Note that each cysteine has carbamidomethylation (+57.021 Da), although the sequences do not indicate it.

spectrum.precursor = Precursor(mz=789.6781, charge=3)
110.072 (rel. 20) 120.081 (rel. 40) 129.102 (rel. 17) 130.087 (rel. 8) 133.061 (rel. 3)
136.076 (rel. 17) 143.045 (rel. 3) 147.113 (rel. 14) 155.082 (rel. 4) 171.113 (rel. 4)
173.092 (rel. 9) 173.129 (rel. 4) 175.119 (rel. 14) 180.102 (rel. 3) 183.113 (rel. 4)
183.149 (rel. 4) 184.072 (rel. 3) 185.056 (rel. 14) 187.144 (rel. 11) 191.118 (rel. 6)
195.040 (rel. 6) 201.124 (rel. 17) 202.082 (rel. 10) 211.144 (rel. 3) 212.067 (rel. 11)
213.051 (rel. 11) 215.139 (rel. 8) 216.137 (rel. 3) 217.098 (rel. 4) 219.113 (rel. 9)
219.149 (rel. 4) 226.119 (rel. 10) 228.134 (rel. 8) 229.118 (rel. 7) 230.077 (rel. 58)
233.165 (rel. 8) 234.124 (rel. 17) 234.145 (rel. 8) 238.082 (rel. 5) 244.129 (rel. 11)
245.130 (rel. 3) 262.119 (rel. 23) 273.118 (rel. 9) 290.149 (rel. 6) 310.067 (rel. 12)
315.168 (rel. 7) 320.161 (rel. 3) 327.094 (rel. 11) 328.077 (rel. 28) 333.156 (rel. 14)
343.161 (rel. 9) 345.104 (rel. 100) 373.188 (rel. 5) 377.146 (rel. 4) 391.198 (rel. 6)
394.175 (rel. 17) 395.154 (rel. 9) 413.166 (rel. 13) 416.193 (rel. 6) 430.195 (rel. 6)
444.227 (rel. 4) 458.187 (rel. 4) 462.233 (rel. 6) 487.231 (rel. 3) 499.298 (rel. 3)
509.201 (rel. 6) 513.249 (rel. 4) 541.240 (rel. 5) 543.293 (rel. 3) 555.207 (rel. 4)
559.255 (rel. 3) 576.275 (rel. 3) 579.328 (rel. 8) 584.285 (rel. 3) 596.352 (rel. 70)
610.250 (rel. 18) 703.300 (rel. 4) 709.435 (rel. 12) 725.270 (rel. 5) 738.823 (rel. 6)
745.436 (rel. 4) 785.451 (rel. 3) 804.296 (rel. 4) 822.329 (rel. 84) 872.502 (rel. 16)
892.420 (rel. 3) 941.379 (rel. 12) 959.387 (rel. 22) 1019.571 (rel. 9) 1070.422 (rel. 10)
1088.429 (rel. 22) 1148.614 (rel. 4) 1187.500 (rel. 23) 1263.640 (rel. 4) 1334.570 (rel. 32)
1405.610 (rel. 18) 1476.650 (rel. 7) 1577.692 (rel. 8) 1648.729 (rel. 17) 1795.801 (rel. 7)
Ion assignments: 110.072 (H immonium), 120.081 (F immonium), 129.102 (y1-H2O+), 130.087 (y1-NH3+), 147.113 (y1+), 155.082 (int AT-H2O), 173.092 (int AT), 191.118 (int FA-CO), 201.124 (int DI-CO), 202.082 (a2+), 212.067 (b2-H2O+), 213.051 (b2-NH3+), 216.137 (y2-H2O+), 219.113 (int FA), 226.119 (int ATA-H2O), 228.134 (int IN), 229.118 (int DI), 230.077 (b2+), 234.124 (int NF-CO), 234.145 (y2+), 244.129 (int ATA), 262.119 (int NF), 290.149 (int AAF), 315.168 (int ATAA), 320.161 (int FAT), 327.094 (b3-H2O+), 328.077 (b3-NH3+), 333.156 (int NFA), 343.161 (int NDI), 345.104 (b3+), 377.146 (y3-NH3+), 391.198 (int FATA), 394.175 (y3+), 430.195 (a4+), 458.187 (b4+), 509.201 (y4+), 513.249 (int FVEH), 555.207 (b5-NH3+), 610.250 (y5+), 703.300 (y12++), 725.270 (y6+), 738.823 (y13++), 822.329 (y7+), 941.379 (y8-H2O+), 959.387 (y8+), 1070.422 (y9-H2O+), 1088.429 (y9+), 1187.500 (y10+), 1334.570 (y11+), 1405.610 (y12+), 1476.650 (y13+), 1577.692 (y14+), 1648.729 (y15+), 1795.801 (y16+)
Best match: DNDINFATAAFVEHPDTDCSK, confident
Modifications: only the fixed ones; Chemical formula: C100H147N27O38S; Calculated monoisotopic mass: 2366.0121 Da; Mass error: +0.2 ppm; Observed mass: 2366.012 Da; Order taken from the database: D1-N2

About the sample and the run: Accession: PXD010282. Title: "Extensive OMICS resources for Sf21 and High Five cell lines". Organisms in this study: Spodoptera frugiperda and Trichoplusia ni. Peptides were produced with trypsin as the protease. Fragments with a clear isotope pattern were recalculated as singly charged ions.